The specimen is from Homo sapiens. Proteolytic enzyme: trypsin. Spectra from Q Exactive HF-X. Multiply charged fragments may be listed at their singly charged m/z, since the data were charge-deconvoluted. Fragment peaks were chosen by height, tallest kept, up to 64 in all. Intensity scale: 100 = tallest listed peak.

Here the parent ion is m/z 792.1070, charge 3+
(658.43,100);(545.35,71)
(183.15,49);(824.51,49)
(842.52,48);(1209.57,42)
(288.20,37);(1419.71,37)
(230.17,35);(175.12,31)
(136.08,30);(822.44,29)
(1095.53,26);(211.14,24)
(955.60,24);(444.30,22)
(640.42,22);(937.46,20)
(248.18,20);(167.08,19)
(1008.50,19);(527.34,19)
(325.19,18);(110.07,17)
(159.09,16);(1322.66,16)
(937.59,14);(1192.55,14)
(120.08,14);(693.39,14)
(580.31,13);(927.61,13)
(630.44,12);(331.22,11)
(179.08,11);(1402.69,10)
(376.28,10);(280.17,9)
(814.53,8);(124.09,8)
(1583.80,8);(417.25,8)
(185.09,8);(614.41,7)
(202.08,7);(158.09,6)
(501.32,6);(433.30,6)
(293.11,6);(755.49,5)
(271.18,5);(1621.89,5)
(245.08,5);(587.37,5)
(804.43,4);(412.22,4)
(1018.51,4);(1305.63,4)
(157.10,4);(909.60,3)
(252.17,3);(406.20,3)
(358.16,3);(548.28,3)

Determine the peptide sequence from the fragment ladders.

The precursor appears at m/z 792.1070 with charge 3+; its neutral mass is 2373.299 Da.

Stepping through the y ions from the C-terminus, beginning from water plus a proton (19.018):
y1 175.12: +156.10 = R
y2 288.20: +113.08 = L/I
y3 417.25: +129.05 = E
y4 580.31: +163.06 = Y
y5 693.39: +113.08 = L/I
y6 822.44: +129.05 = E
y7 937.46: +115.02 = D
y8 1008.50: +71.04 = A
y9 1095.53: +87.03 = S
y10 1209.57: +114.04 = N
y11 1322.66: +113.09 = L/I
y12 1419.71: +97.05 = P
Intact peptide (MH+) less the final y ion: 954.60 = residues not identified by this step

b ladder from the N-terminus, baseline proton = 1.007:
b1 331.22: +330.21 = T with the terminal +229.16
b2 444.30: +113.08 = L/I
b3 545.35: +101.05 = T
b4 658.43: +113.08 = L/I
b5 755.49: +97.06 = P
b6 842.52: +87.03 = S
b7 955.60: +113.08 = L/I

The peptide (tmt)-TLTLPSLPLNSADEIYELR is the match, with a theoretical mass of 2373.299 Da. The masses do not tell L from I, so that choice is not read from the ladders.

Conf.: 99%
Peak assignments: 175.12 is y1, 288.20 is y2, 417.25 is y3, 580.31 is y4, 693.39 is y5, 822.44 is y6, 937.46 is y7, 1008.50 is y8, 1095.53 is y9, 1209.57 is y10, 1322.66 is y11, 1419.71 is y12, 331.22 is b1, 444.30 is b2, 545.35 is b3, 658.43 is b4, 755.49 is b5, 842.52 is b6, 955.60 is b7, 158.09 is y1-NH3, 271.18 is y2-NH3, 804.43 is y6-H2O, 1192.55 is y10-NH3, 1305.63 is y11-NH3, 1402.69 is y12-NH3, 527.34 is b3-H2O, 640.42 is b4-H2O, 824.51 is b6-H2O, 937.59 is b7-H2O, 630.44 is a4, 814.53 is a6, 927.61 is a7, 157.10 is int PS-CO, 167.08 is int PS-H2O, 183.15 is int LP-CO, 185.09 is int PS, 202.08 is int NS, 211.14 is int LP, 245.08 is int DE, 293.11 is int YE, 325.19 is int PLN, 358.16 is int DEI, 406.20 is int EIY, 412.22 is int PLNS, 136.08 is imm. Y, 230.17 is tag ion